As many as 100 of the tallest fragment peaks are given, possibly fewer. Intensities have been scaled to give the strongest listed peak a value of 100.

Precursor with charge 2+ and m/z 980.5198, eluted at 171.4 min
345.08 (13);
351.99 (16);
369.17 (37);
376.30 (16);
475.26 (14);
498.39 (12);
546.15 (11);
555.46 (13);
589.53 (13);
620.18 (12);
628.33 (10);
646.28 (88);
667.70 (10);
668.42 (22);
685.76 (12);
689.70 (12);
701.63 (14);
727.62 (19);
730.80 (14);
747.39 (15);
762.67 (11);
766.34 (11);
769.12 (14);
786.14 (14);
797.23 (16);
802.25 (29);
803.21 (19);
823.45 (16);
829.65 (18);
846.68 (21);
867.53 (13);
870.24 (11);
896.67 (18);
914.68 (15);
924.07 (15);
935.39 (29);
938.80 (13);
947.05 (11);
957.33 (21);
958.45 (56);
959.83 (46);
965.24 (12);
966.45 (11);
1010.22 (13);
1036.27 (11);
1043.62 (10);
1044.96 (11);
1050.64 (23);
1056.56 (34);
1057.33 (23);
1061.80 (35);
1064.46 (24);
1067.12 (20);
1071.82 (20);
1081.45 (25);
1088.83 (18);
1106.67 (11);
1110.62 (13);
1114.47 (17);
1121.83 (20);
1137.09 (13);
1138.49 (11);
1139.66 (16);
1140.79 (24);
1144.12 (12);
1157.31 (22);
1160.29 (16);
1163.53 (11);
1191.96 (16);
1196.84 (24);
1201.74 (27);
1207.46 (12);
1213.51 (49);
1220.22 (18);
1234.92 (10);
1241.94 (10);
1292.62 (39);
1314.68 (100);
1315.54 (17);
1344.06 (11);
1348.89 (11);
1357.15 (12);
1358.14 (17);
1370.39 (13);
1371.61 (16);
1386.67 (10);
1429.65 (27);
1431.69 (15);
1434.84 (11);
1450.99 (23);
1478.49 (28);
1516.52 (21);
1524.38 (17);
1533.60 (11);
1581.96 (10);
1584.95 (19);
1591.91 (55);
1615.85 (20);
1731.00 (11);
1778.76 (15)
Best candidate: [+229.1629]-DVSDTVAFVEWIPPR (prob. 99%)
Mods: a TMT 6/10/11-plex tag on the N-terminus
Theoretical neutral mass: 1959.0305 Da
Matched intensity: 30%
Backbone bonds with an ion: 11 of 14
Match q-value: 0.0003
Protein match: Tenascin-R (TNR, Q92752)
Order taken from the database: V2-S3, P13-R15
Peaks accounted for: b1 = 345.08 | y3 = 369.17 | b4-H2O = 628.33 | b4 = 646.28 | y5 = 668.42 | b5 = 747.39 | y6 = 797.23 | y8 = 1043.62 | b8 = 1064.46 | y9 = 1114.47 | b9 = 1163.53 | y10 = 1213.51 | b10 = 1292.62 | y11 = 1314.68 | y11 isotope = 1315.54 | y12 = 1429.65 | b11 = 1478.49 | b12 = 1591.91 | y14 = 1615.85

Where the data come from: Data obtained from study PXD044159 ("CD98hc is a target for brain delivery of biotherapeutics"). Sample: Homo sapiens. Proteolytic enzyme: trypsin. How were the spectra acquired? On Orbitrap Fusion, using CID. The fragment scans are low resolution (about ±0.5 m/z).